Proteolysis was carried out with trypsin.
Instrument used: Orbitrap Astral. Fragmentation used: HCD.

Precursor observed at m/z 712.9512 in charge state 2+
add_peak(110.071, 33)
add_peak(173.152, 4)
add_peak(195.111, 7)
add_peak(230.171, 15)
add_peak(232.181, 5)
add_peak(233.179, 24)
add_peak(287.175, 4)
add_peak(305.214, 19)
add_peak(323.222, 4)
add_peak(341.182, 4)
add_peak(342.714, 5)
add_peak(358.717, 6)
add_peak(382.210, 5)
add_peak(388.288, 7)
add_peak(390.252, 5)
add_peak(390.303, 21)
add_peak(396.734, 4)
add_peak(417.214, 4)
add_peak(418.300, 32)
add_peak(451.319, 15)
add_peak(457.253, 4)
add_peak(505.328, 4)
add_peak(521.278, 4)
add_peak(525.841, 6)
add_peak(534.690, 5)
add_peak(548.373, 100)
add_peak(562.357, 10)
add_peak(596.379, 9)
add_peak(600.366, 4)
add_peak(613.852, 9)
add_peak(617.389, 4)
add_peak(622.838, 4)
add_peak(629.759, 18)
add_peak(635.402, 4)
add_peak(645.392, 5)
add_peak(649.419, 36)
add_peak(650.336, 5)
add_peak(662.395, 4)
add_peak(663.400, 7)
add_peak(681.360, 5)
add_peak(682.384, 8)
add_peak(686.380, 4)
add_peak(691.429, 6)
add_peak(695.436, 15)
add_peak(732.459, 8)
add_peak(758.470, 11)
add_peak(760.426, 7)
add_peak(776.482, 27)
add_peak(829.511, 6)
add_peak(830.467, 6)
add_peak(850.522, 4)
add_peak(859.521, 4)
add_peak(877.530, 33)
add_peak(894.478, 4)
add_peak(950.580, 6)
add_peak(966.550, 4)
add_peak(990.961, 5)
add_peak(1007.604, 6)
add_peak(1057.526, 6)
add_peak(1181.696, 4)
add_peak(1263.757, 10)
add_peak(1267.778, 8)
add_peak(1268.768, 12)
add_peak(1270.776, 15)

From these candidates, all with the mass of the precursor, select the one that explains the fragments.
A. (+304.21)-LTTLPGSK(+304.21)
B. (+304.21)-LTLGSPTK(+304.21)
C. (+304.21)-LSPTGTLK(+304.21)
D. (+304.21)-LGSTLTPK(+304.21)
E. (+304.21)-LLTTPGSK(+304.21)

D
Counting the matched b and y ions gives 3 for A, 5 for B, 4 for C, 10 for D and 3 for E.

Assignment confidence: 99%
Labelled peaks:
* 451.319 = y1 +K(+304.21)
* 548.373 = y2 +P
* 649.419 = y3 +T
* 950.580 = y6 +STL
* 1007.604 = y7 +G
* 418.300 = b1 +(+304.21)-L
* 562.357 = b3 +GS
* 663.400 = b4 +T
* 776.482 = b5 +L
* 877.530 = b6 +T
* 645.392 = b4-H2O
* 758.470 = b5-H2O
* 859.521 = b6-H2O
* 390.303 = a1
* 635.402 = a4
* 305.214 = cleaved tag